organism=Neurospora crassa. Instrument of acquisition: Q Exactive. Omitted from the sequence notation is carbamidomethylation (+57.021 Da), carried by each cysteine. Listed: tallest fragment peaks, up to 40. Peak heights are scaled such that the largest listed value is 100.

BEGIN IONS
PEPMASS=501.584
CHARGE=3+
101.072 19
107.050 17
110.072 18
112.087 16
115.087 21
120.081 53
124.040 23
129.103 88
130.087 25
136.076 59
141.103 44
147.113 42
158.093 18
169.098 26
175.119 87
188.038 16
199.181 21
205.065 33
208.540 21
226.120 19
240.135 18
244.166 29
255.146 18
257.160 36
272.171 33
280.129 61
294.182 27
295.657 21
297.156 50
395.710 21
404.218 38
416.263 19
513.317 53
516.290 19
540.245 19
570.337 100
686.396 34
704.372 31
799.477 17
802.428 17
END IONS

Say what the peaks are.
175.119  y1
416.263  y3
513.317  y4
257.160  y4²⁺
570.337  y5
169.098  b2
297.156  b3
540.245  b5
158.093  y1-NH3
280.129  b3-NH3
141.103  a2
101.072  immonium Q
112.087  immonium R-NH3

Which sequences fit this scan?
PAQENIS[Phospho]LGPQIR
How sure: firm

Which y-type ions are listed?
y1, y3, y4 and y5.

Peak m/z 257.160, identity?
m/z 257.160 is due to y4²⁺, that is, the last 4 residues (PQIR), charge 2+.

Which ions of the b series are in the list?
b2, b3 and b5.